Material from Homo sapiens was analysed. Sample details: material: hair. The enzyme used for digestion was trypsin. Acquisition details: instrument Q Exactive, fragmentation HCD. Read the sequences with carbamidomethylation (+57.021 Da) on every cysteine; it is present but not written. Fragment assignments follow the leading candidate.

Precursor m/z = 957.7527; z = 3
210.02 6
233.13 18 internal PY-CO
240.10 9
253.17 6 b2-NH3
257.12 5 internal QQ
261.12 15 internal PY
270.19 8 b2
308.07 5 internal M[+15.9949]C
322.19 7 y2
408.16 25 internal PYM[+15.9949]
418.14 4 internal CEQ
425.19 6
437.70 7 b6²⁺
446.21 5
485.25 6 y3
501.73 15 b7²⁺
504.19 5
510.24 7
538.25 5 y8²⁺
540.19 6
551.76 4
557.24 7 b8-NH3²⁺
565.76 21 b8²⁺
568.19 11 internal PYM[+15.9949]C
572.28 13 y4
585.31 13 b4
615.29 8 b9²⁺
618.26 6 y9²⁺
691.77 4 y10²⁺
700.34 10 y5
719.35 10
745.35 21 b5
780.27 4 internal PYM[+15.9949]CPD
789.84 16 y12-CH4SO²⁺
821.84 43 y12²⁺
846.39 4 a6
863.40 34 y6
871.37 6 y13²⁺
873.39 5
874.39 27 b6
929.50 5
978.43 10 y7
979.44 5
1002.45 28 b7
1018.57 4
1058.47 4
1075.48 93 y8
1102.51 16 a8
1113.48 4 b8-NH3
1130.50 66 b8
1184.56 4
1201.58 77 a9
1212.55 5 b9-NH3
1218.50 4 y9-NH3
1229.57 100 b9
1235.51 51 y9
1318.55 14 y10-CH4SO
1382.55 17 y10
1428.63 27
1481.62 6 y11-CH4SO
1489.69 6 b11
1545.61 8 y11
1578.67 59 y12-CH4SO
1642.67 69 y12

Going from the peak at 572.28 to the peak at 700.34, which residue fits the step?
Gap of 128.06 observed, consistent with residue mass 128.06 for glutamine (Q).

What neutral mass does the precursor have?
Using (m/z − 1.00728) × 3, the mass is 2870.236 Da.

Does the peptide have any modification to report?
Yes, modified as follows: oxidation on M12.

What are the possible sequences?
IREWCEQQVPYM[+15.9949]CPDYQSYFR (confidence 99%)